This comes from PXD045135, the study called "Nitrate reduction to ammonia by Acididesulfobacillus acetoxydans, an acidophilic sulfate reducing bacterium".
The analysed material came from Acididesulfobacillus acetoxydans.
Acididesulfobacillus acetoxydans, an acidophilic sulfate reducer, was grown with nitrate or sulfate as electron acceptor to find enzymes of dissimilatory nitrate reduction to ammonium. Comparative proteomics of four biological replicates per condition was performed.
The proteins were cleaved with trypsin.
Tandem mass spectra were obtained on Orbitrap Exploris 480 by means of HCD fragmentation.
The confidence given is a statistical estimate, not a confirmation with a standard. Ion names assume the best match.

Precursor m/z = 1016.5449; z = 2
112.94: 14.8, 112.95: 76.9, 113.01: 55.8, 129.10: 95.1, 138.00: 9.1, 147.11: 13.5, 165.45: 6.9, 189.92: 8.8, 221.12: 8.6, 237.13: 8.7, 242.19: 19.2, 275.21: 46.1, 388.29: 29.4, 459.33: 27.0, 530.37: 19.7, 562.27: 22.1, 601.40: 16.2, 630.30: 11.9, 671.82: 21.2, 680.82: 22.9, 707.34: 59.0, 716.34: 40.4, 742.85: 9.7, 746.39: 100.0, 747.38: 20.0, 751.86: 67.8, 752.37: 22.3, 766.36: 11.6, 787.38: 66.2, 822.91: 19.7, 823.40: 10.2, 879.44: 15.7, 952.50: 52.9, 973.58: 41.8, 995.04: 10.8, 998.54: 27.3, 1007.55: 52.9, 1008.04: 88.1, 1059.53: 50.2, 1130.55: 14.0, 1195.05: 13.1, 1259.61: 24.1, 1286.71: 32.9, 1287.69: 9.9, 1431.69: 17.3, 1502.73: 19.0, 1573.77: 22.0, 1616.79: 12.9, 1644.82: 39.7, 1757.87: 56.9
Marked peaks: y1-H2O 129.10 | y1 147.11 | internal-LK 242.19 | y2 275.21 | y3 388.29 | y4 459.33 | y5 530.37 | b4 562.27 | y6 601.40 | b11 2+ 630.30 | b12-H2O 2+ 671.82 | b12 2+ 680.82 | b13-H2O 2+ 707.34 | b13 2+ 716.34 | b14-H2O 2+ 742.85 | b6 746.39 | b14 2+ 751.86 | b15 2+ 787.38 | b16 2+ 822.91 | b17 2+ 879.44 | y10 973.58 | precursor-H2O 2+ 1007.55 | precursor-NH3 2+ 1008.04 | b9 1059.53 | b10 1130.55 | b11 1259.61 | y13 1286.71 | b13 1431.69 | b14 1502.73 | b15 1573.77 | b16 1644.82 | b17 1757.87
ID: RFEEALPTDAETAAAALKK
ID confidence: secure
Chemical formula: C89H146N24O30; Calculated mass: 2031.0637 Da; Precursor error: +5.7 ppm; Source protein: Small ribosomal subunit protein bS20 (rpsT, A0A8S0W616); Measured neutral mass: 2031.075 Da; Residues whose order the peaks leave open: R1-E4, A5-L6, P7-D9